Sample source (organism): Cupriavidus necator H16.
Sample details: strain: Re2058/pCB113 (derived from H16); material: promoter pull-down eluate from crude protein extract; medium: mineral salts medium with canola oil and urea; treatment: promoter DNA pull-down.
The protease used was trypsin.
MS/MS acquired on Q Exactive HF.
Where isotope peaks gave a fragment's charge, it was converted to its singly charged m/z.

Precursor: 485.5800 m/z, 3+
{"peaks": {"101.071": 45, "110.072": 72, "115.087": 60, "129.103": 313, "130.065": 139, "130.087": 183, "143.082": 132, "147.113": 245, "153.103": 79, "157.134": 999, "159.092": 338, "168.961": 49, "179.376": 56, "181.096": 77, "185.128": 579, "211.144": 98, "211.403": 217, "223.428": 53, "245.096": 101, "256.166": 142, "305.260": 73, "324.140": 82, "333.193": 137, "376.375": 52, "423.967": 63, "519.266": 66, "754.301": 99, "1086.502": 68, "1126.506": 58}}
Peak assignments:
147.11  y1 +K
333.19  y2 +W
519.27  y3 +W
185.13  b2 +IA
256.17  b3 +A
129.10  y1-H2O
130.09  y1-NH3
157.13  a2
115.09  internal AA-CO
143.08  internal AA
211.14  internal LP
245.10  internal PM(+15.99)
754.30  internal PM(+15.99)DAHW
110.07  immonium H
159.09  immonium W
Best match: IAALPM(+15.99)DAHWWK, almost certain, 99%
Calculated mass: 1453.7176 Da; Explained intensity: 76%; From protein: Transcriptional regulator MraZ (mraZ, A0AAE6DH78); Protein positions: 59-70; Taxon: Cupriavidus necator; Neutral mass: 1453.718 Da; Order not fixed by the main ion series: I1-A2, L4-H9